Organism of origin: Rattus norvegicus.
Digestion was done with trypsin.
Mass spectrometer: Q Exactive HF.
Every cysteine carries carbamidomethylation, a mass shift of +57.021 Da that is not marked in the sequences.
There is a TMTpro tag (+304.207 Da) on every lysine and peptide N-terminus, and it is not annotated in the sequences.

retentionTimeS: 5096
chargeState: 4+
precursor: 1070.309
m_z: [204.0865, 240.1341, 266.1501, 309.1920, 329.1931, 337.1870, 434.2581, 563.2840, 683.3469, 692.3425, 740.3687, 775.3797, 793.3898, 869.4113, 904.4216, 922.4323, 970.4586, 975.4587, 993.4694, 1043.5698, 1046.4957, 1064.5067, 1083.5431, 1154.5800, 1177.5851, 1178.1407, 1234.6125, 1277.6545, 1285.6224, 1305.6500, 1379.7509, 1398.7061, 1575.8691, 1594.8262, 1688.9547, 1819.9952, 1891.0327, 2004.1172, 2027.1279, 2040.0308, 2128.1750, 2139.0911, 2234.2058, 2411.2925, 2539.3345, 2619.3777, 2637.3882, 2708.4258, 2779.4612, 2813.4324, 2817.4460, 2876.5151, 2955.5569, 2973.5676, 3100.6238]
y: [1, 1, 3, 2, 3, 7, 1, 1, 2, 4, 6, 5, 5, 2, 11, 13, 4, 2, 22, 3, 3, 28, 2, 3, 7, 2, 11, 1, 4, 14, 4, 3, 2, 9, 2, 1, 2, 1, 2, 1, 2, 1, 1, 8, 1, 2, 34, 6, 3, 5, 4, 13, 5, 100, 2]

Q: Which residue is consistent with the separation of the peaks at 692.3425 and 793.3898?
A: Between the peaks lies a gap of 101.0473, matching threonine (T), for which the residue mass is 101.0477.

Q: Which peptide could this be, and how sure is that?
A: EEETEAAIGAPPAAPEGPETKPVLMALTEGPGAEGPR (99%)

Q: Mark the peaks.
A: 240.1341: internal PAA, 266.1501: internal APP, 329.1931: y3, 337.1870: internal APPA, 434.2581: b1, 563.2840: internal PPAAPE, 683.3469: y7, 692.3425: b3, 740.3687: y8, 775.3797: b4-18, 793.3898: b4, 869.4113: y9, 904.4216: b5-18, 922.4323: b5, 970.4586: y10, 975.4587: b6-18, 993.4694: b6, 1046.4957: b7-18, 1064.5067: b7, 1083.5431: y11, 1154.5800: y12, 1177.5851: b8, 1234.6125: b9, 1277.6545: a10, 1285.6224: y13, 1305.6500: b10, 1398.7061: y14, 1594.8262: y16, 2027.1279: y17, 2128.1750: y18, 2411.2925: y21, 2619.3777: y23-18, 2637.3882: y23, 2708.4258: y24, 2779.4612: y25, 2876.5151: y26, 2955.5569: y27-18, 2973.5676: y27

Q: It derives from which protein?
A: Transcription intermediary factor 1-beta (Trim28, O08629), residues 556 to 592; it is shared, with other genes numbering 1.

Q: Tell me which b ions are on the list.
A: b1, b3, b4, b5, b6, b7, b8, b9 and b10.

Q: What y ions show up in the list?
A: y3, y7, y8, y9, y10, y11, y12, y13, y14, y16, y17, y18, y21, y23, y24, y25, y26 and y27.